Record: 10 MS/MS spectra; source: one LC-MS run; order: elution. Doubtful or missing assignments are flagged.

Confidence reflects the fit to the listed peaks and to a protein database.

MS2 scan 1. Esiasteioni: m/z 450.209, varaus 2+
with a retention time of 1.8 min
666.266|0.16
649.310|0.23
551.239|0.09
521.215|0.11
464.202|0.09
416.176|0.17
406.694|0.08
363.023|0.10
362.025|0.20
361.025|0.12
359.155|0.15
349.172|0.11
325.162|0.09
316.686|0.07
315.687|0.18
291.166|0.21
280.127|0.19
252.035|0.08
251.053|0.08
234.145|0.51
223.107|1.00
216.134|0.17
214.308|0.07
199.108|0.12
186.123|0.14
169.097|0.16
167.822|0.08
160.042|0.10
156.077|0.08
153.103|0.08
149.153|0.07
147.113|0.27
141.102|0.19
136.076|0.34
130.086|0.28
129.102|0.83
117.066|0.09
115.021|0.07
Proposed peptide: SYK(cam)DDSK
Est. probability: 45%
Could also be: SYKD(cam)DSK (confidence 25%)
Fragment matches, assuming the first: {"y1 +K": 147.113, "y2 +S": 234.145, "y3 +D": 349.172, "y4 +D": 464.202, "y5 +K(cam)": 649.310, "y5^2+": 325.162, "y6^2+ +Y": 406.694, "b4": 551.239, "b5 +D": 666.266, "y1-H2O": 129.102, "y1-NH3": 130.086, "y2-H2O": 216.134, "a2": 223.107, "int. K(cam)DD": 416.176, "immonium Y": 136.076}

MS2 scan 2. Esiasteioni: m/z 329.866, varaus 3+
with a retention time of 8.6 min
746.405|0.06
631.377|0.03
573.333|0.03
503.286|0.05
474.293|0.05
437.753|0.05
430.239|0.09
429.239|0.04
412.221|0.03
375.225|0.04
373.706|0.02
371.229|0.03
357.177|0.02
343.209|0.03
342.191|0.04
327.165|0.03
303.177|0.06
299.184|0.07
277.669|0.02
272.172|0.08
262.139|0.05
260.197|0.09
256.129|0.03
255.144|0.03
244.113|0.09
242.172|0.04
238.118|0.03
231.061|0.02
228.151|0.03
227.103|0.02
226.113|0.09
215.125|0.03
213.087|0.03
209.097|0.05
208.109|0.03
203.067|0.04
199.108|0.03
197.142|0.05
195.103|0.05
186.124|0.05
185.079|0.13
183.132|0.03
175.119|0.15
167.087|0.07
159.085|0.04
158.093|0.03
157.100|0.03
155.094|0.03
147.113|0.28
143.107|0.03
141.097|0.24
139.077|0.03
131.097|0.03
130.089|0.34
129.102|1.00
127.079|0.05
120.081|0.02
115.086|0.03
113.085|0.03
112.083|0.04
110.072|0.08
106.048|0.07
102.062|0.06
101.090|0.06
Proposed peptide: IKDKNELK
Est. probability: 90%
Fragment matches: {"y1 +K": 147.113, "y2 +L": 260.197, "y4 +NE": 503.286, "y5 +K": 631.377, "y6 +D": 746.405, "y6^2+": 373.706, "y7^2+ +K": 437.753, "y1-H2O": 129.102, "y1-NH3": 130.089, "y3-H2O": 371.229, "y7-NH3^2+": 429.239, "b2-NH3^2+": 113.085, "int. NEL": 357.177}

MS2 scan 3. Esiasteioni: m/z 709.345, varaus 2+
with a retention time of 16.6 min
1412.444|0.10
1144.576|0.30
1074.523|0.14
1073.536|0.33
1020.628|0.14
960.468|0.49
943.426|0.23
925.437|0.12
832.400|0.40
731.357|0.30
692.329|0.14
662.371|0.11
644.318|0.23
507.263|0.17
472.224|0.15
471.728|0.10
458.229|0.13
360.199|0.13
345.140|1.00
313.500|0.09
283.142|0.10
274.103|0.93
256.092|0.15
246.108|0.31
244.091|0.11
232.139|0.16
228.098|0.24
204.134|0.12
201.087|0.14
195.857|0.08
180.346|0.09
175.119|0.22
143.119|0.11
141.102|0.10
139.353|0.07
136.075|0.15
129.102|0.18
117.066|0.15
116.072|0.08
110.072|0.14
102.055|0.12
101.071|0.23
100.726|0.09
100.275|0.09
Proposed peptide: (cam)-SEAIQTSHFQGR
Est. probability: 70%
Fragment matches: {"y1 +R": 175.119, "y2 +G": 232.139, "y3 +Q": 360.199, "y4 +F": 507.263, "y5 +H": 644.318, "y6 +S": 731.357, "y7 +T": 832.400, "y8 +Q": 960.468, "y9 +I": 1073.536, "y10 +A": 1144.576, "b2 +(cam)-SE": 274.103, "b3 +A": 345.140, "b4 +I": 458.229, "y8-NH3": 943.426, "y8-H2O^2+": 471.728, "y8-NH3^2+": 472.224, "b2-H2O": 256.092, "a1": 117.066, "a2": 246.108, "int. EA": 201.087, "immonium Q": 101.071, "immonium E": 102.055, "immonium H": 110.072}

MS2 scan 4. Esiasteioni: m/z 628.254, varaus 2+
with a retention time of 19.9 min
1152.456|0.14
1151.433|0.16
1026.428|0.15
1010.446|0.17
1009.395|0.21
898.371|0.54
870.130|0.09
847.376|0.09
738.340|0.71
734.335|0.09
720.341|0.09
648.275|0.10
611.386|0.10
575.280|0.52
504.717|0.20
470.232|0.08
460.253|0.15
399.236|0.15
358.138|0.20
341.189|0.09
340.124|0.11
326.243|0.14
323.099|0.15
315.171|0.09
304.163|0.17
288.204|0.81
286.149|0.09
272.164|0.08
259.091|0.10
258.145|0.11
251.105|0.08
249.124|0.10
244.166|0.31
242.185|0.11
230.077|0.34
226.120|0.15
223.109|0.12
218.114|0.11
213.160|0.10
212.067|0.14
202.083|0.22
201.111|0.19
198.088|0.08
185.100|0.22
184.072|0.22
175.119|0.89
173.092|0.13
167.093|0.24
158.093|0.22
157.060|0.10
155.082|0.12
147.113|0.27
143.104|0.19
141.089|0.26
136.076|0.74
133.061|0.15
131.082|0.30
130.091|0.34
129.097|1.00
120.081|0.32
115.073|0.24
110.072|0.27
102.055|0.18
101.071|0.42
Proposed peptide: NDQC(cam)YDD(cam)IR
Est. probability: 70%
Fragment matches: {"y1 +R": 175.119, "y2 +I": 288.204, "y3 +D(cam)": 460.253, "y4 +D": 575.280, "y5 +Y": 738.340, "y6 +C(cam)": 898.371, "y7 +Q": 1026.428, "b2 +ND": 230.077, "b3 +Q": 358.138, "y1-NH3": 158.093, "y5-H2O": 720.341, "y7-NH3": 1009.395, "y7-H2O^2+": 504.717, "b2-H2O": 212.067, "b3-H2O": 340.124, "a2": 202.083, "immonium Q": 101.071, "immonium Y": 136.076}

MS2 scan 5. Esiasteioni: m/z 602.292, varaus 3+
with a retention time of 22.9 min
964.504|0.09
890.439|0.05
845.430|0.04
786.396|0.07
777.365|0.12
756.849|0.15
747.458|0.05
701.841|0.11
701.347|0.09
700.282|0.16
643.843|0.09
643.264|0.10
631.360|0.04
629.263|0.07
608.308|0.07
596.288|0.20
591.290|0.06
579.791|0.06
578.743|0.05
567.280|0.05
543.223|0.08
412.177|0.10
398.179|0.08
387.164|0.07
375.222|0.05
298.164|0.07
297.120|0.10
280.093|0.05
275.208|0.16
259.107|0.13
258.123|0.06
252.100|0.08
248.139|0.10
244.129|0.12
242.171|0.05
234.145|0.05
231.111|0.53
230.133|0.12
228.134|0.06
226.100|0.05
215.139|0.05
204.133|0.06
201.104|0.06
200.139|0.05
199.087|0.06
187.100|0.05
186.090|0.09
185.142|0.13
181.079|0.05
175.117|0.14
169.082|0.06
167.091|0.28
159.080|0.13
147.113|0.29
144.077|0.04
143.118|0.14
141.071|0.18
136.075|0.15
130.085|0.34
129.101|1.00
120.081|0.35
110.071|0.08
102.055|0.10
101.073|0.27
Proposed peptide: QFQDAGH(cam)FDAENIKK
Est. probability: 40%
Fragment matches: {"y1 +K": 147.113, "y2 +K": 275.208, "y8": 964.504, "y9^2+ +H(cam)": 579.791, "y10^2+ +G": 608.308, "y12^2+ +DA": 701.347, "y1-H2O": 129.101, "y1-NH3": 130.085, "y13-NH3^2+": 756.849, "b2-H2O": 258.123, "b2-NH3": 259.107, "b3-NH3": 387.164, "b6-H2O": 629.263, "b7-H2O^2+": 412.177, "b9-H2O^2+": 543.223, "b10-H2O^2+": 578.743, "b11-H2O^2+": 643.264, "b12-H2O^2+": 700.282, "a2": 248.139, "p-H2O^3+": 596.288, "immonium E": 102.055, "immonium H": 110.071, "immonium F": 120.081}

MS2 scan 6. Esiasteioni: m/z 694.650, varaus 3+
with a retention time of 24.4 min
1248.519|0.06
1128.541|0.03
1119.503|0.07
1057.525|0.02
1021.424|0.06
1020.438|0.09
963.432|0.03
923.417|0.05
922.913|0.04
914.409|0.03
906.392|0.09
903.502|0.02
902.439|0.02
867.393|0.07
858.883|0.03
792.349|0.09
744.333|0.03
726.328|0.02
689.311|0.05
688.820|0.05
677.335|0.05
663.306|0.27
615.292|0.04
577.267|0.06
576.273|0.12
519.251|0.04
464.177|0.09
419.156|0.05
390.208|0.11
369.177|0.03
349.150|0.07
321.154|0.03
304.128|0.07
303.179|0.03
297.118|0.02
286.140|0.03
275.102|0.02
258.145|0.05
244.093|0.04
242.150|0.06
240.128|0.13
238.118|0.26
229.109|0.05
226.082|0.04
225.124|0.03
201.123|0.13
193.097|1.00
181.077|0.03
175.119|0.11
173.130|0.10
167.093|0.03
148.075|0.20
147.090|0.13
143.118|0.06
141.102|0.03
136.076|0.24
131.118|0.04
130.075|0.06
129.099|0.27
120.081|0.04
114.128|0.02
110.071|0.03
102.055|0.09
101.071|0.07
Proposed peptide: (cam)-YQDIEKEVNNESGESQR
Est. probability: 70%
Fragment matches: {"y1 +R": 175.119, "y2 +Q": 303.179, "y3 +S": 390.208, "y4 +E": 519.251, "y5 +G": 576.273, "y6 +S": 663.306, "y7 +E": 792.349, "y8 +N": 906.392, "y9 +N": 1020.438, "y10 +V": 1119.503, "y12^2+ +KE": 688.820, "y15^2+ +DIE": 867.393, "b2 +(cam)-YQ": 349.150, "b3 +D": 464.177, "b4 +I": 577.267, "b7 +EKE": 963.432, "y13-H2O^2+": 744.333, "y15-NH3^2+": 858.883, "y16-NH3^2+": 922.913, "a1": 193.097, "a2": 321.154, "int. QD": 244.093, "int. EK": 258.145, "immonium Q": 101.071, "immonium E": 102.055, "immonium Y": 136.076, "y16-NH3^2+ isotope": 923.417}

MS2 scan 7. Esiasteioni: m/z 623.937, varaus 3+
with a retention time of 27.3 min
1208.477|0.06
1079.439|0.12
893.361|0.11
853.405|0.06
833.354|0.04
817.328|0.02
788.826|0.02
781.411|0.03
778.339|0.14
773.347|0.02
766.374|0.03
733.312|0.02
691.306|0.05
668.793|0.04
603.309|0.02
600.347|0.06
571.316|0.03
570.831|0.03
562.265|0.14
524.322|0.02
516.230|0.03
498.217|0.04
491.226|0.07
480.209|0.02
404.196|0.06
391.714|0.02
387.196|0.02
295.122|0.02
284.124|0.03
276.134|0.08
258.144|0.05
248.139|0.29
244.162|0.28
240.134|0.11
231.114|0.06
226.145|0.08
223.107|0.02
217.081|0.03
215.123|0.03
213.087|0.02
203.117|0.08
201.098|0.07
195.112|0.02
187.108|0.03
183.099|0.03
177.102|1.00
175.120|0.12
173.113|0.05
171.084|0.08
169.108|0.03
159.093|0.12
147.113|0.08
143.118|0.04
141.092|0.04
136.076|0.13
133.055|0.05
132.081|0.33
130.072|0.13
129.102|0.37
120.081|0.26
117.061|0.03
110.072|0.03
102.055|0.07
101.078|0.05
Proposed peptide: (cam)-FAEEKEWDSEASC(cam)PK
Est. probability: 90%
Fragment matches: {"y1 +K": 147.113, "y2 +P": 244.162, "y3 +C(cam)": 404.196, "y4 +S": 491.226, "y5 +A": 562.265, "y6 +E": 691.306, "y7 +S": 778.339, "y8 +D": 893.361, "y9 +W": 1079.439, "y10 +E": 1208.477, "y11^2+ +K": 668.793, "y12^2+ +E": 733.312, "y14^2+ +AE": 833.354, "b2 +(cam)-FA": 276.134, "y1-H2O": 129.102, "y13-H2O^2+": 788.826, "b6-H2O": 773.347, "b7-H2O^2+": 480.209, "a1": 177.102, "a2": 248.139, "int. SE": 217.081, "int. EK-H2O": 240.134, "int. EK": 258.144, "int. EEKE": 516.230, "immonium E": 102.055, "immonium F": 120.081, "immonium W": 159.093}

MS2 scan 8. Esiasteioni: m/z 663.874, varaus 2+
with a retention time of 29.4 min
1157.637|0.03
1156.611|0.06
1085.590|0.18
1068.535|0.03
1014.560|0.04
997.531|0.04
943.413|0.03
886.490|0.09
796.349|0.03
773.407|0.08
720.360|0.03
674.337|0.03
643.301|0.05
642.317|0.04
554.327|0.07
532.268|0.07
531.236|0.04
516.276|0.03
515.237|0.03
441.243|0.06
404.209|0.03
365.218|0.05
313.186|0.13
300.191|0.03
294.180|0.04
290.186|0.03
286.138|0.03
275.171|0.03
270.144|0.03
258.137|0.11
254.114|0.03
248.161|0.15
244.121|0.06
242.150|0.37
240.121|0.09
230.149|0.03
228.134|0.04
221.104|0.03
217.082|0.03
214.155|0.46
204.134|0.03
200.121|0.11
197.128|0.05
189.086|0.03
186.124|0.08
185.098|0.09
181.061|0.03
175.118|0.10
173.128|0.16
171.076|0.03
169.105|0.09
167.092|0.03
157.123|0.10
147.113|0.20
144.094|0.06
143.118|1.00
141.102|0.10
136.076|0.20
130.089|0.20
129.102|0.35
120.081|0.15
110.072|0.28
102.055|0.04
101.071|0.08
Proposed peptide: (cam)-IAAQLLQQEQK
Est. probability: 90%
Fragment matches: {"y1 +K": 147.113, "y2 +Q": 275.171, "y3 +E": 404.209, "y4 +Q": 532.268, "y6 +LQ": 773.407, "y7 +L": 886.490, "y8 +Q": 1014.560, "y9 +A": 1085.590, "y10 +A": 1156.611, "b2 +(cam)-IA": 242.150, "b3 +A": 313.186, "b4 +Q": 441.243, "b5 +L": 554.327, "y1-H2O": 129.102, "y4-NH3": 515.237, "y5-H2O": 642.317, "y5-NH3": 643.301, "y8-NH3": 997.531, "a1": 143.118, "a2": 214.155, "immonium Q": 101.071, "immonium E": 102.055}

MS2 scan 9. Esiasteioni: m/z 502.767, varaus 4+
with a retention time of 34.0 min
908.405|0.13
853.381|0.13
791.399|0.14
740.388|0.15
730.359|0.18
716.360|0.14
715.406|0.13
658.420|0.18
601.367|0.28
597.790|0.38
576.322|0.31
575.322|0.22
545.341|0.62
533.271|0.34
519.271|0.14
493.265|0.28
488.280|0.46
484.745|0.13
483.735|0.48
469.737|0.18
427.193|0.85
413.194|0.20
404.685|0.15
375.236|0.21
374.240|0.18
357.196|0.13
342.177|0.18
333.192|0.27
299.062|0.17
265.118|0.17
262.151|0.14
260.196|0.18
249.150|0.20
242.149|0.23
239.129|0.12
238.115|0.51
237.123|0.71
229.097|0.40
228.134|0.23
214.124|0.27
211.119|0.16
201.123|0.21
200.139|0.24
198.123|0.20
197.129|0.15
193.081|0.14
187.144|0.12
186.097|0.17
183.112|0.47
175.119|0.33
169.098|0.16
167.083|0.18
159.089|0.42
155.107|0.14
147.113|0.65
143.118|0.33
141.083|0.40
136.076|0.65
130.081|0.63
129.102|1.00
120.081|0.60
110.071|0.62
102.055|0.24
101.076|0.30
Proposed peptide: TKENDAH(cam)LVEVNLNNIK
Est. probability: 45%
Could also be: (cam)-TKENDAHLVEVNLNNIK (confidence 15%); TKE(cam)NDAHLVEVNLNNIK (confidence 5%)
Fragment matches, assuming the first: {"y1 +K": 147.113, "y2 +I": 260.196, "y3 +N": 374.240, "y4 +N": 488.280, "y5 +L": 601.367, "y6 +N": 715.406, "b4^2+": 237.123, "b7 +DAH(cam)": 853.381, "b7^2+": 427.193, "b8^2+ +L": 483.735, "b9^2+ +V": 533.271, "b10^2+ +E": 597.790, "y1-H2O": 129.102, "int. NLN": 342.177, "immonium E": 102.055, "immonium H": 110.071}

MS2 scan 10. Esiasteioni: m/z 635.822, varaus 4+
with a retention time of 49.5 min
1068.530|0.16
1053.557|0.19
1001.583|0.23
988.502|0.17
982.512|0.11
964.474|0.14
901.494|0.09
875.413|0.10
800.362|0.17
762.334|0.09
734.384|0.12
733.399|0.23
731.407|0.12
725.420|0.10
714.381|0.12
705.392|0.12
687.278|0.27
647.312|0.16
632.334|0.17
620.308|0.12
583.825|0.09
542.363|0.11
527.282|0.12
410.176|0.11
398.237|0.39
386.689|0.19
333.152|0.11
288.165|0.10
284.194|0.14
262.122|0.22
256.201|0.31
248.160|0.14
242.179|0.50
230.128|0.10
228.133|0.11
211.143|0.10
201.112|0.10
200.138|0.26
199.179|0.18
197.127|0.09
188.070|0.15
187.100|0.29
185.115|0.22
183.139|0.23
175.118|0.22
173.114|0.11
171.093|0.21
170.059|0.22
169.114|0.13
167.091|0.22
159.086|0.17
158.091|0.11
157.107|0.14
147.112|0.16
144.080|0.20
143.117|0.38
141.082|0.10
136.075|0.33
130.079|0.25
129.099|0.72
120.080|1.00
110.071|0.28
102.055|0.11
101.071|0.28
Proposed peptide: SNAHYNLQNAFNLAEQH(cam)LGLTK
Est. probability: 35%
Fragment matches: {"y1 +K": 147.112, "y2 +T": 248.160, "y6": 725.420, "y8 +EQ": 982.512, "y9 +A": 1053.557, "y9^2+": 527.282, "y10^2+ +L": 583.825, "y12^2+ +FN": 714.381, "b4": 410.176, "b6 +YN": 687.278, "b7 +L": 800.362, "y11-NH3^2+": 632.334, "int. LGL": 284.194, "int. NAF": 333.152, "immonium Q": 101.071, "immonium E": 102.055, "immonium H": 110.071, "immonium F": 120.080, "immonium Y": 136.075}

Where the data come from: Sample species: Homo sapiens. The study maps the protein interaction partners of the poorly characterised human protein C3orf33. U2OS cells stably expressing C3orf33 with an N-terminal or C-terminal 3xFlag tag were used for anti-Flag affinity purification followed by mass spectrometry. The sample: strain: U2OS; material: cells; genotype: stable expression of 3xFlag-tagged C3orf33; treatment: anti-Flag affinity purification; medium: DMEM high glucose with 10% FBS; extract: anti-Flag bead eluate (3xFlag peptide competition). Proteolytic enzyme: trypsin. Instrument: Q Exactive.